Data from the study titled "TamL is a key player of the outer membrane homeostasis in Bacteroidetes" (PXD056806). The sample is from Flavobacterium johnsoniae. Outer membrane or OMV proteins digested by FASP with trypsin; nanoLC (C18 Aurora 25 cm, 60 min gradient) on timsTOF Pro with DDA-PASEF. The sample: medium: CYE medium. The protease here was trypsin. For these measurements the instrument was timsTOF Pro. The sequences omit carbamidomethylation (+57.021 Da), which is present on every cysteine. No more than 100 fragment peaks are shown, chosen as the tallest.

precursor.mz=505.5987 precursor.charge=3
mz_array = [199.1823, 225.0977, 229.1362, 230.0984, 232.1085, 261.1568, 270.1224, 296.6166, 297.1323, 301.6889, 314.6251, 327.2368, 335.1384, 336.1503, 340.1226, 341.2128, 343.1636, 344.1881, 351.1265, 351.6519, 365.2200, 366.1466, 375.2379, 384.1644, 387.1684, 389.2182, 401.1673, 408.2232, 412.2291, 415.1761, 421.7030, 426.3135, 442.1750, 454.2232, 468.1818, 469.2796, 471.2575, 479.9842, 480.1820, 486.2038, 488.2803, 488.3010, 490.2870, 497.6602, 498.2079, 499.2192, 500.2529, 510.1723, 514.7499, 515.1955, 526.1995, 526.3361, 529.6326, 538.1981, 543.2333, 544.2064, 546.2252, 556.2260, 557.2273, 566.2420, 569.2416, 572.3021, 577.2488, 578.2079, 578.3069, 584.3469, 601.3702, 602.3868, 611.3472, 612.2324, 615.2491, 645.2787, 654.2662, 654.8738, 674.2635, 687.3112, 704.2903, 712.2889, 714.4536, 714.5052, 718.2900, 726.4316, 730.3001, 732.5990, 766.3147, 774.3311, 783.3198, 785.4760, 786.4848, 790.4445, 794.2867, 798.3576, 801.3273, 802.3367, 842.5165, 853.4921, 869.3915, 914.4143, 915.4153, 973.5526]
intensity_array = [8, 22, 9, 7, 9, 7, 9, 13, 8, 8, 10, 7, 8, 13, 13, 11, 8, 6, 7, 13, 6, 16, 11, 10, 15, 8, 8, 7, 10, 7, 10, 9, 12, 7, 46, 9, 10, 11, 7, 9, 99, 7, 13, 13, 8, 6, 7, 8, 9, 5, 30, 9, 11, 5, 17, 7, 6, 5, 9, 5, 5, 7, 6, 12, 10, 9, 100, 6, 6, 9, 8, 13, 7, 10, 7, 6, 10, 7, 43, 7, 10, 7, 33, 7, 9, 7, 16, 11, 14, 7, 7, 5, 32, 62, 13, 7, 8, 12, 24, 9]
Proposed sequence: SHDWFGALINLNK, almost certain
Formula: C70H103N19O19; Monoisotopic mass: 1513.7678 Da; Mass error: +4.3 ppm; Matched intensity: 37%; Bond coverage: 9 of 12; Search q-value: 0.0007; Source protein: TonB-dependent Receptor Plug Domain (SAMN05444388_10978, A0A1M5S0F2); Taxon: Flavobacterium johnsoniae; Order not fixed by the main ion series: S1-H2, N10-L11, N12-K13
Ion assignments:
261.1568,y2 +NK
488.2803,y4 +NL
601.3702,y5 +I
714.4536,y6 +L
785.4760,y7 +A
842.5165,y8 +G
225.0977,b2 +SH
340.1226,b3 +D
526.1995,b4 +W
730.3001,b6 +FG
801.3273,b7 +A
401.1673,b7^2
914.4143,b8 +L
471.2575,y4-NH3
584.3469,y5-NH3
712.2889,b6-H2O
783.3198,b7-H2O
498.2079,a4
389.2182,internal FGAL